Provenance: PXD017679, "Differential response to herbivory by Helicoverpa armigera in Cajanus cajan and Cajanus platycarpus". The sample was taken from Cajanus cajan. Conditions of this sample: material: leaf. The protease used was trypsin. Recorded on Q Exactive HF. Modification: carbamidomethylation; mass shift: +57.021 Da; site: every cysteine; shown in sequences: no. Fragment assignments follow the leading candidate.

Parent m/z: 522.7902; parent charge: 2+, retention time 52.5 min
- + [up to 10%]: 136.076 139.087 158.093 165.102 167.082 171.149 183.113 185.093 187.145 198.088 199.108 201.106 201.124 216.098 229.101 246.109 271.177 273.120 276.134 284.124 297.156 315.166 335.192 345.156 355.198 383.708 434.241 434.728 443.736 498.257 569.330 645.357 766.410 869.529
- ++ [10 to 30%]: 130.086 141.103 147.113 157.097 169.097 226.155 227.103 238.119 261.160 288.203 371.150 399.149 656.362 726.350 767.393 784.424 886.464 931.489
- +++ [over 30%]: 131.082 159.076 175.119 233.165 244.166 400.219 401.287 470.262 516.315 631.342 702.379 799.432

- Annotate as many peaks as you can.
  147.11 → y1
244.17 → y2
470.26 → y4
569.33 → y5
656.36 → y6
784.42 → y7
931.49 → y8
261.16 → b2
130.09 → y1-17
226.16 → y2-18
355.20 → y3-18
766.41 → y7-18
767.39 → y7-17
383.71 → y7-18^2
233.17 → a2
297.16 → internal-QSV-18
315.17 → internal-QSV

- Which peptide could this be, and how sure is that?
  LFQSVPEPK (confidence 99%)

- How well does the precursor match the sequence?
  Since the calculated m/z is 522.7898, the error works out to +0.7 ppm.